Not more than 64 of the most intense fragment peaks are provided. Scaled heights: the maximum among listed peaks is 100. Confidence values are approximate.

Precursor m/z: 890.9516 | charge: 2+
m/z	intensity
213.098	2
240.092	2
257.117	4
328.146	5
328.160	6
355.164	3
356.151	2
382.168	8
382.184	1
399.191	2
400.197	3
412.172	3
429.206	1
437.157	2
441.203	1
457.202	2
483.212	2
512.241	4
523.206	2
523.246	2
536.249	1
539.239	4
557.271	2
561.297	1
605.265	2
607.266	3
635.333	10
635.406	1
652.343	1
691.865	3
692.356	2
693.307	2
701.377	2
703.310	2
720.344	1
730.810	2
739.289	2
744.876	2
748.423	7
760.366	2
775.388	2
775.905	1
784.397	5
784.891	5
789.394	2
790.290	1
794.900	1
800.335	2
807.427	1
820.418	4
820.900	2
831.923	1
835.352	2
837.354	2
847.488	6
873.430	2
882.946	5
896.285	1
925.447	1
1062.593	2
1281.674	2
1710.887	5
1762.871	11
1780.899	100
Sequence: AAANATGYDVVLGTDSKK
Est. probability: 0.99
Modifications: none | Elemental formula: C76H125N21O28 | Theoretical neutral mass: 1779.9003 Da | Error: -6.5 ppm | Explained intensity: 59% | Backbone bonds with an ion: 10 of 17 | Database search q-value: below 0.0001 | Order not fixed by the main ion series: G13-K18
Marked peaks:
1780.899  parent
635.333  y6
382.168  b5-NH3
748.423  y7
328.160  b4
847.488  y8
784.891  y15++ M+1
784.397  y15++
691.865  y13++
399.191  b5
775.388  y15-H2O++
483.212  b6-NH3
703.310  b8-NH3
557.271  b7
1281.674  y12
835.352  b9
561.297  y5-NH3
720.344  b8

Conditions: Cleavage enzyme: trypsin.